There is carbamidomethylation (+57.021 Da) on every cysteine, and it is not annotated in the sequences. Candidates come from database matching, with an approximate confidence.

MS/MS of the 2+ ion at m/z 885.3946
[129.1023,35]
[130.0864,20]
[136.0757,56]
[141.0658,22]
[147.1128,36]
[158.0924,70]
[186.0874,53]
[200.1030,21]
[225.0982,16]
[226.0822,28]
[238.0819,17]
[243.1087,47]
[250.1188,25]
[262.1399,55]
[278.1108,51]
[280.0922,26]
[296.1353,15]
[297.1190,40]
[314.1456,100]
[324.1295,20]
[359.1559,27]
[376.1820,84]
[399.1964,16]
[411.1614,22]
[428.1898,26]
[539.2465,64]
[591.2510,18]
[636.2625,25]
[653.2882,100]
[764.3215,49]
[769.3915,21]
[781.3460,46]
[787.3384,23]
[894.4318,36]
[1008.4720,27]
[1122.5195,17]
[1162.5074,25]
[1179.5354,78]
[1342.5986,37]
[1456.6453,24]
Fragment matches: 147.11 [y_1 +K]; 262.14 [y_2 +D]; 376.18 [y_3 +N]; 539.25 [y_4 +Y]; 653.29 [y_5 +N]; 781.35 [y_6 +Q]; 894.43 [y_7 +L]; 1008.47 [y_8 +N]; 1122.52 [y_9 +N]; 1179.54 [y_10 +G]; 1342.60 [y_11 +Y]; 1456.65 [y_12 +N]; 186.09 [b_2 +NA]; 314.15 [b_3 +Q]; 428.19 [b_4 +N]; 591.25 [b_5 +Y]; 129.10 [y_1-H2O]; 130.09 [y_1-NH3]; 359.16 [y_3-NH3]; 636.26 [y_5-NH3]; 764.32 [y_6-NH3]; 1162.51 [y_10-NH3]; 296.14 [b_3-H2O]; 297.12 [b_3-NH3]; 411.16 [b_4-NH3]; 158.09 [a_2]; 200.10 [AQ internal]; 243.11 [QN internal]; 250.12 [NY-CO internal]; 278.11 [NY internal]; 399.20 [GNNL internal]; 136.08 [Y immonium]
Match: NAQNYGNNLQNYNDK (secure)
Calculated monoisotopic mass: 1768.7765 Da | Matched intensity: 89% | Bond coverage: 13 of 14 | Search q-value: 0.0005 | Neutral mass: 1768.775 Da | Stretches of unproven order: N1-A2

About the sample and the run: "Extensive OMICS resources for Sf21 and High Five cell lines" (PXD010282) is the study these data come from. Organisms in this study: Spodoptera frugiperda and Trichoplusia ni. Experimental condition: strain: Sf21; material: cells; extract: tryptic peptides, high pH reversed-phase prefractionated; method: MaxQuant Andromeda peak list, HCD FTMS. Enzyme used for proteolysis: trypsin. Peaks come from MaxQuant's processed lists, in which most multiply charged fragments are given as 1+.